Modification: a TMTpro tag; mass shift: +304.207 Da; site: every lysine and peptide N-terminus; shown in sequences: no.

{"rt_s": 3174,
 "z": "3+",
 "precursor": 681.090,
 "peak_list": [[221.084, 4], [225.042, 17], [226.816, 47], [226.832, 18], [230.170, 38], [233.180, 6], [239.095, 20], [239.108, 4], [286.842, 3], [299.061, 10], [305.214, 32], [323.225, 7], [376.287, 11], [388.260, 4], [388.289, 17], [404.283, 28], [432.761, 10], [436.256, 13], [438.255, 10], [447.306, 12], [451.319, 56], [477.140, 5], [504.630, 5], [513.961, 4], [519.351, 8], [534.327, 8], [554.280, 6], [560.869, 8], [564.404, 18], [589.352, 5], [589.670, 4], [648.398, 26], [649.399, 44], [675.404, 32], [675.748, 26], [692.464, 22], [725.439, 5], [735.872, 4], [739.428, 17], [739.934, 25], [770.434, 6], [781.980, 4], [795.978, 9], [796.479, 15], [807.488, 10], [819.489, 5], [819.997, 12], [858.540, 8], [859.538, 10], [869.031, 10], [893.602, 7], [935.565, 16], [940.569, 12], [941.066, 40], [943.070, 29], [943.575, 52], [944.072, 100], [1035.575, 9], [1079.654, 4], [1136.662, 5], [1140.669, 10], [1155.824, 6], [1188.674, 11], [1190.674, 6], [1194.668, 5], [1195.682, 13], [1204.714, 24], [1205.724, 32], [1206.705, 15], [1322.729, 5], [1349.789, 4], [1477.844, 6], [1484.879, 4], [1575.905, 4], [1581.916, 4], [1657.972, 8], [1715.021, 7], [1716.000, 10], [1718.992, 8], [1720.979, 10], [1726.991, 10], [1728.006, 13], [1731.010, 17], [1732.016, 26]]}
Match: VGKINNDQIK
ID confidence: near certain
Chemical formula: C72[13C]21H160N18[15N]6O25
Monoisotopic mass: 2040.2513 Da
Bonds covered: 8 of 9
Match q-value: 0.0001
Taxon: Bdellovibrio bacteriovorus
Precursor neutral mass: 2040.248 Da
Labelled peaks: 305.214 (whole tag) | 376.287 (a1) | 404.283 (b1) | 447.306 (b3 2+) | 451.319 (y1) | 560.869 (b5 2+) | 564.404 (y2) | 675.404 (b7 2+) | 692.464 (y3) | 739.428 (b8 2+) | 739.934 (b8 2+ isotope) | 781.980 (y8-H2O 2+) | 795.978 (b9 2+) | 796.479 (b9 2+ isotope) | 807.488 (y4) | 819.489 (y9 2+) | 893.602 (b3) | 1035.575 (y6) | 1349.789 (b7) | 1477.844 (b8)

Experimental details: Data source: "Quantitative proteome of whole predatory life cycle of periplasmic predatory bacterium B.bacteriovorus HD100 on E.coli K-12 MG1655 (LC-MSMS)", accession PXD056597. The sample was obtained from Bdellovibrio bacteriovorus HD100. Sample conditions: strain: HD100 and K-12 MG1655; material: cell pellet; genotype: wild type; medium: Ca/HEPES buffer. The digestion used trypsin. Acquired on Orbitrap Fusion Lumos.